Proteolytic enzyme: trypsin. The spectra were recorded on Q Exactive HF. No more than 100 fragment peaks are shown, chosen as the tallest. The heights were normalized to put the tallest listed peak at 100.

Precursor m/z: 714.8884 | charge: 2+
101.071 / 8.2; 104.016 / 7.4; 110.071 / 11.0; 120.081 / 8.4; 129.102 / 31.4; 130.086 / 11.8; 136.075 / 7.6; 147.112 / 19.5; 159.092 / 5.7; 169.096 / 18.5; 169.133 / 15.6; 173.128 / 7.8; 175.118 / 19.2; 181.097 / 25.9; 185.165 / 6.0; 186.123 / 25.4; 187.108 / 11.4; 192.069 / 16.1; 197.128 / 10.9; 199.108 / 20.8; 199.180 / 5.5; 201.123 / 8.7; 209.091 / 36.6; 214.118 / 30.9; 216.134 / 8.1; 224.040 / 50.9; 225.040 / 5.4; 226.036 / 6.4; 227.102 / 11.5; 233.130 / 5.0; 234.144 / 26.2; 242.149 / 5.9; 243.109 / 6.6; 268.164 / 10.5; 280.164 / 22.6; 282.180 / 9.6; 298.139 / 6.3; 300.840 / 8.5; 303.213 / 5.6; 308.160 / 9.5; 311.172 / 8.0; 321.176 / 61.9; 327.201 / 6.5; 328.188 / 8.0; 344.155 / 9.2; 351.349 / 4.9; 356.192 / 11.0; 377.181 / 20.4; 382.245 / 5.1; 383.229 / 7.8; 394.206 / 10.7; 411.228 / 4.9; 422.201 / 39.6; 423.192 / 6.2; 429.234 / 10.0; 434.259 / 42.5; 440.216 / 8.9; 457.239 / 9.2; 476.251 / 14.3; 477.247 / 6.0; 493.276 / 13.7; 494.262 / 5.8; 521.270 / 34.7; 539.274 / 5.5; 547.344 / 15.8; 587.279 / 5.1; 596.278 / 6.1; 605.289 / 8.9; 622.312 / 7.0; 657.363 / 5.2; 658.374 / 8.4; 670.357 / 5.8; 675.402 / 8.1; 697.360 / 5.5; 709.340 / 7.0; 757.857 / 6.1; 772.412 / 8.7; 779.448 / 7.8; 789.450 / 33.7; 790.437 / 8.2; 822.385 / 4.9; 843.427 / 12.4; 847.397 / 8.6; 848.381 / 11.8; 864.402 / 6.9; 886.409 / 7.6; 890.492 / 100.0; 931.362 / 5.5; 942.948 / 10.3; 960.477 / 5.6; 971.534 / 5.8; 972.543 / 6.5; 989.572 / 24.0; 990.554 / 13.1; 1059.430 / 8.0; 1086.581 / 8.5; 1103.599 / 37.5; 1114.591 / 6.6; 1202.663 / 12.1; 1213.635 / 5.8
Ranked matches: {"EPVNVTNQLLSSK": "very strong"}
Molecular formula: C61H105N17O22
Monoisotopic mass: 1427.7620 Da
Backbone bonds with an ion: 11 of 12
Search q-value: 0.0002
Observed mass: 1427.762 Da
Fragment assignments: y8 = 890.492, y3 = 321.176, y4 = 434.259, b4-H2O = 422.201, y10 = 1103.599, b2-H2O = 209.091, b5-H2O = 521.270, y7 = 789.450, y1-H2O = 129.102, VN internal = 214.118, y2 = 234.144, VN-CO internal = 186.123, a2 = 199.108, y1 = 147.112, y5 = 547.344, PV-CO internal = 169.133, y11 = 1202.663, y1-NH3 = 130.086, b2 = 227.102, NQL internal = 356.192, PV internal = 197.128, b3-H2O = 308.160, TNQL internal = 457.239, TNQ internal = 344.155, b4 = 440.216, VT internal = 201.123, y7-NH3 = 772.412, y10-NH3 = 1086.581, y6-NH3 = 658.374, imm. Q = 101.071, y2-H2O = 216.134, y6 = 675.402, PVN internal = 311.172, VT-CO internal = 173.128, b6-H2O = 622.312, NQ internal = 243.109, y9-NH3 = 972.543, QL internal = 242.149